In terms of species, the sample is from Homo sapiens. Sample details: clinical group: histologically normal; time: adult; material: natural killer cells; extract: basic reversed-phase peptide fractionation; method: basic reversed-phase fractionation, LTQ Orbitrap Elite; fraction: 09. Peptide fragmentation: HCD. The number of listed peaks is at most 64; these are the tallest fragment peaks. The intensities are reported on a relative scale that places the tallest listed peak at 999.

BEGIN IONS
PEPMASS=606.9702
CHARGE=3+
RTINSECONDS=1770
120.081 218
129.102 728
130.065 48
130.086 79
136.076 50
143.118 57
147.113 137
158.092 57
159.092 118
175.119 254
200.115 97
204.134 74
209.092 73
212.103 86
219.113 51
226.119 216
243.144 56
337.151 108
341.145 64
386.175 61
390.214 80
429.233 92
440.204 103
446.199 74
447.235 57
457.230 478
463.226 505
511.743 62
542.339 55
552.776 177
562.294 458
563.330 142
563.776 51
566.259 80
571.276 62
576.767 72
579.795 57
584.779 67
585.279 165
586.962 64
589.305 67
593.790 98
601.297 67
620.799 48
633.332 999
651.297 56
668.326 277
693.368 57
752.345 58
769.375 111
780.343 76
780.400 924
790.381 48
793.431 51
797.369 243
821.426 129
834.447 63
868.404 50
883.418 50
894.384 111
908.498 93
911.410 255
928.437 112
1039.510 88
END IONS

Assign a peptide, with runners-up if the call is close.
[Carbamyl]-RWAPNENKFAVGSGSR (99%)

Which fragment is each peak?
m/z 633.332: y7+
m/z 780.400: y8+
m/z 463.226: y5+
m/z 457.230: b3+
m/z 562.294: y6+
m/z 668.326: b5+
m/z 911.410: b7+
m/z 175.119: y1+
m/z 797.369: b6+
m/z 120.081: imm(F)
m/z 585.279: b9-NH3++
m/z 159.092: imm(W)
m/z 894.384: b7-NH3+
m/z 769.375: a6+
m/z 440.204: b3-NH3+
m/z 593.790: b9++
m/z 200.115: b1+
m/z 908.498: y9+
m/z 429.233: a3+
m/z 1039.510: b8+
m/z 212.103: internal PN
m/z 390.214: internal NKF
m/z 780.343: b6-NH3+
m/z 446.199: y5-NH3+
m/z 601.297: parent-NH3+++
m/z 341.145: internal PNE
m/z 511.743: b8-NH3++
m/z 158.092: y1-NH3+
m/z 243.144: internal NK
m/z 651.297: b5-NH3+
m/z 219.113: internal FA
m/z 883.418: a7+
m/z 620.799: b10-NH3++

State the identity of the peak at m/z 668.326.
Peak m/z 668.326 -> b5+: the first 5 residues (RWAPN), charge 1+.

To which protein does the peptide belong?
Actin-related protein 2/3 complex subunit 1B (ARPC1B, O15143), residues 103 to 118.

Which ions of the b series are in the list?
b1, b3, b5, b6, b7, b8 and b9.